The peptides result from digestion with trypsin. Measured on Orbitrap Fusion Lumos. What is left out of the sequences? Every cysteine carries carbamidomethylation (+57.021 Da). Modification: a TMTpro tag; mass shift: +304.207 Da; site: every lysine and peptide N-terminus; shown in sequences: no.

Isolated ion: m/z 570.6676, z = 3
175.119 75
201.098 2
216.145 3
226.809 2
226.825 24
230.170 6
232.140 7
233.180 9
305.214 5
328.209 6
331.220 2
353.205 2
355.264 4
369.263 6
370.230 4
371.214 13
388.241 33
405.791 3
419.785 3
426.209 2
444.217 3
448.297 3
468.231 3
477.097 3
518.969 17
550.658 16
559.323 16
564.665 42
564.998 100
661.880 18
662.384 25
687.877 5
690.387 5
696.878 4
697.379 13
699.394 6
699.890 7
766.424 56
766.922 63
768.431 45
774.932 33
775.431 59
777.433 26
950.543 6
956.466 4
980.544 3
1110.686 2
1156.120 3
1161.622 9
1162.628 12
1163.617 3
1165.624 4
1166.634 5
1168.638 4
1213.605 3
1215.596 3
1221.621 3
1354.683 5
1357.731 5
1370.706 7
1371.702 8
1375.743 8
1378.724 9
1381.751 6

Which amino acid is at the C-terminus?
Arginine, written R.

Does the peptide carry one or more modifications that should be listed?
No, nothing to report.

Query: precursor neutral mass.
Evaluating 3 × (m/z − 1.00728) gives 1708.981 Da.

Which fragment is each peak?
175.119 [y1 +R], 331.220 [y2 +R], 388.241 [y3 +G], 369.263 [b1(2+) +K], 419.785 [b2(2+) +T], 448.297 [b3(2+) +G], 1110.686 [b5 +NT], 661.880 [b7(2+) +PD], 690.387 [b8(2+) +G], 370.230 [y3-H2O], 371.214 [y3-NH3], 564.665 [precursor-H2O(3+)], 564.998 [precursor-NH3(3+)], 426.209 [internal PDGR], 305.214 [tag ion], 662.384 [b7(2+) M+1]

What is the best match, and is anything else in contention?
{"KTGNTPDGRR": "99%"}

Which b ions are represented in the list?
b1, b2, b3, b5, b7 and b8.

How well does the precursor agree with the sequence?
The theoretical m/z is 570.6683, which gives an error of -1.2 ppm.